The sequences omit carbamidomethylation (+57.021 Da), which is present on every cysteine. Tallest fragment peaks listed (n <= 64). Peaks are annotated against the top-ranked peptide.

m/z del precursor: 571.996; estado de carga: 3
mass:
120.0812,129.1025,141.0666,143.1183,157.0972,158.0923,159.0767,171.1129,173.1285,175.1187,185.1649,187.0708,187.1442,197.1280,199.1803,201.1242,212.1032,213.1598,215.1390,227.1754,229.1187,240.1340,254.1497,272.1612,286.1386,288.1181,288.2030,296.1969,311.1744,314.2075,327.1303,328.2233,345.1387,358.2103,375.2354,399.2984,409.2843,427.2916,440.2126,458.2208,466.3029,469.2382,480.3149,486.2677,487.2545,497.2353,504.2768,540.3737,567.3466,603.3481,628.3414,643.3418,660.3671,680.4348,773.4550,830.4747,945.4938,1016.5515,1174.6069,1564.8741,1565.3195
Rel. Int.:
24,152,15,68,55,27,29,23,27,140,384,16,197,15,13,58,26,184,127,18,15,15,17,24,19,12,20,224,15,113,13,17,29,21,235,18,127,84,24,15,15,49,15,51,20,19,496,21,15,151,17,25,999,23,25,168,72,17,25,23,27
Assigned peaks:
175.1187	y1
288.2030	y2
375.2354	y3
504.2768	y4
603.3481	y5
660.3671	y6
773.4550	y7
830.4747	y8
945.4938	y9
1174.6069	y12
213.1598	b2
314.2075	b3
427.2916	b4
540.3737	b5
158.0923	y1-NH3
358.2103	y3-NH3
486.2677	y4-H2O
487.2545	y4-NH3
643.3418	y6-NH3
296.1969	b3-H2O
409.2843	b4-H2O
680.4348	b7-H2O
185.1649	a2
399.2984	a4
129.1025	internal-GV-CO
141.0666	internal-GT-H2O
143.1183	internal-IG-CO
157.0972	internal-GV
159.0767	internal-GT
171.1129	internal-IG
173.1285	internal-VT-CO
187.0708	internal-AD
187.1442	internal-TI-CO
197.1280	internal-TI-H2O
199.1803	internal-II-CO
201.1242	internal-VT
215.1390	internal-TI
227.1754	internal-II
229.1187	internal-VE
254.1497	internal-IGT-H2O
272.1612	internal-IGT
286.1386	internal-DGL
288.1181	internal-TAD
328.2233	internal-TII
345.1387	internal-GTAD
Best match: IVTIIGTADGLGVESLR
How sure: near certain, 99%
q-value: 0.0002; Stretches of unproven order: I1-V2, G6-A8

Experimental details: Sampled organism(s): Verticillium dahliae JR2. Recorded for this sample: strain: JR2; material: mycelium; medium: potato dextrose medium; time: 5 days growth; extract: GFP-Trap pull-down eluate. The proteins had been digested by trypsin. Acquisition was done on Q Exactive HF. Fragment m/z values are singly charged equivalents where a charge could be assigned, and as recorded otherwise.